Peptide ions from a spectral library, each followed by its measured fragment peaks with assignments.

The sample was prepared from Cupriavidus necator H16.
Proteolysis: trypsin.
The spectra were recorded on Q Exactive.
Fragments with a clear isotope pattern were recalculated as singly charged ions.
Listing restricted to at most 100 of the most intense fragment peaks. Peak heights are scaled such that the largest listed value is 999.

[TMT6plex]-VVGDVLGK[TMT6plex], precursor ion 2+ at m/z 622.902
101.072 / 14
102.056 / 12
110.072 / 29
112.088 / 27
115.088 / 16
120.082 / 26
136.077 / 34
140.083 / 18
141.103 / 11
143.119 / 23
155.127 / 16
156.124 / 11
158.093 / 29
173.151 / 68
175.120 / 72
186.154 / 48
201.125 / 12
204.135 / 14
212.140 / 15
229.168 / 12
230.172 / 429 = whole tag
248.183 / 10
255.147 / 101
272.125 / 18 = int VGD
272.174 / 47
273.214 / 20
279.180 / 12
301.245 / 124 = a1
329.240 / 198 = b1
345.199 / 77
376.278 / 88 = y1
388.241 / 14
400.314 / 16 = a2
416.272 / 21 = y2-NH3
428.309 / 66 = b2
433.299 / 124 = y2
444.268 / 38
473.330 / 13
485.331 / 23 = b3
501.327 / 40
529.313 / 31
546.384 / 81 = y3
557.352 / 25
573.337 / 126
600.357 / 188 = b4
600.845 / 43
645.452 / 110 = y4
672.379 / 119
688.366 / 12
699.427 / 73 = b5
741.402 / 26
759.410 / 72
760.477 / 19 = y5
762.451 / 12
801.452 / 16
812.511 / 48 = b6
817.501 / 91 = y6
844.499 / 15
854.485 / 12
856.487 / 12
869.530 / 17 = b7
872.494 / 26
887.545 / 12
900.517 / 47
903.500 / 23
916.569 / 129 = y7
955.527 / 12
973.542 / 29
1015.539 / 10
1015.634 / 28
1045.557 / 21
1072.560 / 13
1072.658 / 18
1090.582 / 110
1090.677 / 318
1226.701 / 22
1226.801 / 23
1244.707 / 386
1244.800 / 999 = prec
ID confidence: secure, 99%

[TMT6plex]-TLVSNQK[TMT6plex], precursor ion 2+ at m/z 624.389
102.056 / 10
110.072 / 25
112.088 / 16
115.088 / 10
116.072 / 11
120.082 / 18
136.077 / 47
143.119 / 10
155.127 / 21
158.093 / 37
173.151 / 92
175.120 / 58
186.154 / 60
229.168 / 12
230.172 / 450 = whole tag
273.214 / 17
287.194 / 28
301.209 / 17
302.148 / 10
303.225 / 55 = a1
315.261 / 15
317.204 / 16
331.220 / 142 = b1
343.254 / 16
376.277 / 108 = y1
388.241 / 22
400.278 / 11
416.237 / 43
416.309 / 34 = a2
426.293 / 17 = b2-H2O
444.304 / 151 = b2
459.279 / 21
504.337 / 48 = y2
515.378 / 28 = a3
539.342 / 13
543.373 / 102 = b3
551.293 / 16
563.305 / 14
615.387 / 32 = prec-H2O(2+)
618.380 / 47 = y3
630.405 / 37 = b4
676.399 / 11
678.351 / 14
705.411 / 143 = y4
744.447 / 35 = b5
761.474 / 10
765.382 / 18
804.480 / 74 = y5
830.381 / 12
831.384 / 39
872.508 / 22 = b6
873.496 / 11
890.517 / 27
906.488 / 13
917.564 / 56 = y6
1018.612 / 45
1048.630 / 15
1057.622 / 14
1074.471 / 14
1075.637 / 59
1091.495 / 92
1092.656 / 414
1203.749 / 38
1228.607 / 15
1230.755 / 51
1246.613 / 163
1247.779 / 999 = prec
ID confidence: secure, 99%

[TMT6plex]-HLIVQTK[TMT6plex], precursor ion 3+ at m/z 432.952
101.072 / 135 = Imm-Q
102.056 / 54
110.072 / 193 = Imm-H
112.088 / 60
115.088 / 34
116.071 / 36
117.067 / 28
117.103 / 54
120.082 / 216
132.082 / 43
133.087 / 32
136.077 / 62
140.071 / 30
143.119 / 33
158.093 / 76
159.093 / 116
165.078 / 112
167.094 / 95
168.078 / 66
170.122 / 35
172.073 / 55
173.151 / 150
175.120 / 366
183.089 / 89
184.119 / 66 = b1(2+)
185.057 / 42
185.093 / 39
185.166 / 27
186.154 / 52
193.098 / 35
199.182 / 27
211.109 / 34
213.089 / 26
226.664 / 25
228.135 / 41 = int VQ
230.078 / 103
230.172 / 696 = whole tag
239.166 / 27 = y2(2+)
240.662 / 89 = b2(2+)
271.680 / 29
273.121 / 31
277.188 / 33
285.186 / 28
287.197 / 26
329.240 / 39
330.272 / 25
332.125 / 30
339.236 / 114 = a1
341.122 / 37
367.231 / 965 = b1
371.762 / 27
374.226 / 47
376.278 / 674 = y1
377.241 / 41
385.259 / 35
389.216 / 32
414.292 / 30
447.314 / 38
452.320 / 105 = a2
463.796 / 41
468.278 / 50
475.257 / 43
476.309 / 28
477.326 / 550 = y2
480.315 / 999 = b2
484.810 / 123
488.283 / 43
489.362 / 106
531.337 / 32
532.311 / 67
535.358 / 38
550.283 / 26
560.305 / 41
565.405 / 416 = a3
570.347 / 37
587.375 / 165 = y3-H2O
588.357 / 244 = y3-NH3
593.399 / 437 = b3
605.384 / 287 = y3
636.432 / 36
669.415 / 31
687.427 / 31 = y4-NH3
690.402 / 42
692.467 / 74 = b4
704.452 / 124 = y4
709.399 / 39
710.398 / 84
716.394 / 28
743.521 / 48
814.491 / 26
840.503 / 80
864.516 / 265
927.587 / 60
1056.578 / 42
1139.680 / 52
1141.761 / 67
1294.693 / 43
1294.785 / 46
1296.877 / 148
1372.818 / 31
ID confidence: secure, 99%

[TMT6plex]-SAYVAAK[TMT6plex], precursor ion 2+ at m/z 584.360
101.072 / 14
102.056 / 31
110.072 / 126
112.088 / 26
115.087 / 28
116.071 / 15
117.066 / 15
120.082 / 62
132.081 / 41
136.076 / 78 = Imm-Y
141.103 / 59
143.119 / 28
147.113 / 14
155.127 / 23
156.124 / 17
158.093 / 26
159.092 / 13
165.078 / 13
167.094 / 15
168.077 / 25
169.098 / 15
171.113 / 13
173.093 / 16
173.150 / 91
175.120 / 62
175.157 / 16
177.103 / 170
183.088 / 21
186.154 / 77
187.109 / 16
188.160 / 15
197.129 / 14
199.108 / 16
207.114 / 13
214.156 / 12
222.157 / 20
226.120 / 12
229.168 / 16
230.114 / 29
230.171 / 646 = whole tag
235.109 / 20
242.150 / 25 = int VAA
248.182 / 14
273.213 / 25
275.103 / 17
289.208 / 50 = a1
292.130 / 26
301.209 / 23
301.246 / 16
316.116 / 14
317.203 / 133 = b1
320.126 / 65
329.239 / 21
345.199 / 17
358.230 / 14
360.246 / 66 = a2
364.234 / 14
376.277 / 327 = y1
388.241 / 146 = b2
404.148 / 12
432.231 / 88
441.269 / 12
447.314 / 159 = y2
449.169 / 42
463.308 / 36
475.345 / 46
484.326 / 13
505.320 / 32
513.316 / 14
518.351 / 157 = y3
523.309 / 55 = a3
548.362 / 91
551.304 / 196 = b3
566.429 / 53
593.313 / 18
617.419 / 84 = y4
622.377 / 45 = a4
634.361 / 18
636.360 / 13
638.411 / 15
647.430 / 38
650.373 / 140 = b4
682.485 / 25
718.468 / 19
721.409 / 124 = b5
735.461 / 82
780.483 / 59 = y5
792.447 / 60 = b6
810.457 / 21
851.521 / 52 = y6
938.552 / 59
995.589 / 20
1009.586 / 62
1011.581 / 59
1013.597 / 420
1043.622 / 17
1052.654 / 18
1080.591 / 35
1149.715 / 30
1167.718 / 999 = prec
ID confidence: secure, 98%

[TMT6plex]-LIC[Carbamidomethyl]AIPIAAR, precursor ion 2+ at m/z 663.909
101.072 / 36
102.056 / 48
104.054 / 16
110.072 / 331
112.088 / 52 = Imm-R-NH3
113.072 / 16
115.088 / 34
116.072 / 28
120.082 / 202
136.077 / 71
141.103 / 27
143.119 / 56
155.083 / 22
157.110 / 16 = y1-H2O
158.094 / 73 = y1-NH3
159.078 / 20
159.093 / 53
167.094 / 25
168.078 / 37
169.098 / 34
169.135 / 15
173.151 / 47
175.120 / 266 = y1
177.104 / 18
183.089 / 26
183.114 / 18
183.151 / 49
186.154 / 35
197.131 / 17
201.124 / 25
211.146 / 31
213.088 / 20
215.140 / 21
228.136 / 15
229.120 / 17
229.131 / 16 = y2-NH3
230.172 / 411 = whole tag
246.158 / 18 = y2
262.153 / 22
273.215 / 16
282.183 / 39
300.169 / 24 = y3-NH3
301.132 / 19
315.261 / 75 = a1
339.168 / 46
343.256 / 138 = b1
345.161 / 14
376.278 / 144
410.206 / 15
415.289 / 14
442.325 / 23
447.316 / 16
456.341 / 43 = b2
469.259 / 28
491.284 / 18
510.307 / 26 = y5-NH3
527.333 / 56 = y5
546.385 / 44
556.369 / 46
564.339 / 33
616.373 / 31 = b3
622.326 / 36
633.844 / 19
642.399 / 24
655.440 / 28
657.473 / 31
661.394 / 76
687.409 / 116 = b4
699.392 / 47
711.453 / 28 = y7
716.379 / 26
729.401 / 35
735.408 / 17
772.498 / 16 = a5
773.497 / 105
777.437 / 27
800.492 / 138 = b5
818.418 / 19
871.483 / 88 = y8
885.490 / 24
912.614 / 18
927.501 / 37
984.568 / 112 = y9
1045.433 / 30
1081.672 / 15 = b8
1082.613 / 14
1097.654 / 42
1101.678 / 22
1169.690 / 39
1170.618 / 51
1171.698 / 318
1195.699 / 14
1213.612 / 36
1239.753 / 28
1262.707 / 18
1287.714 / 105
1308.694 / 65
1326.715 / 233
1326.818 / 999 = prec
1832.988 / 66
ID confidence: secure, 99%

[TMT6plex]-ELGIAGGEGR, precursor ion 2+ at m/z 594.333
101.072 / 103
102.056 / 34 = Imm-E
110.072 / 160
112.088 / 80 = Imm-R-NH3
113.072 / 42
115.088 / 40
116.072 / 35
120.082 / 32
136.077 / 61
141.067 / 19
141.103 / 19
143.119 / 46
155.127 / 17
157.110 / 17 = y1-H2O
157.135 / 38
158.093 / 114 = y1-NH3
165.078 / 17
167.094 / 36
168.078 / 66
171.114 / 27
172.109 / 22
173.151 / 70
175.120 / 260 = y1
183.088 / 22
185.130 / 39
186.089 / 50 = int AGG
186.154 / 47
187.072 / 34
198.089 / 22
214.156 / 43
215.115 / 49 = y2-NH3
220.628 / 18
226.084 / 32 = int GGE-H2O
230.172 / 433 = whole tag
232.142 / 158 = y2
240.135 / 20
242.151 / 34 = int GIA
243.656 / 34
244.094 / 46 = int GGE
266.167 / 36
273.214 / 24
285.010 / 27
286.140 / 43
299.062 / 24
300.155 / 23
301.209 / 29
329.183 / 25
331.220 / 45 = a1
357.178 / 49
358.231 / 21
359.215 / 125 = b1
364.709 / 20
376.278 / 228
377.240 / 47
383.195 / 18
414.224 / 23
447.315 / 40
457.300 / 43
463.224 / 25
471.736 / 26
472.298 / 38 = b2
475.346 / 18
486.305 / 36
497.239 / 33
505.320 / 63
514.300 / 68
523.346 / 22
529.239 / 19 = y6-NH3
529.321 / 110 = b3
539.342 / 54
546.266 / 38 = y6
560.400 / 18
570.384 / 41
576.358 / 95
610.379 / 45
614.410 / 29 = a4
641.418 / 21
642.355 / 22
642.360 / 58
642.404 / 85 = b4
647.395 / 102
713.441 / 46 = b5
714.395 / 28
716.372 / 60 = y8
718.433 / 119
739.375 / 17
755.461 / 27
756.402 / 84
770.463 / 49 = b6
827.486 / 37 = b7
829.455 / 95 = y9
927.511 / 24
928.532 / 25 = a8
956.523 / 49 = b8
958.495 / 35
1015.523 / 39
1029.531 / 23
1032.546 / 476
1168.651 / 26
1187.665 / 999 = prec
ID confidence: secure, 99%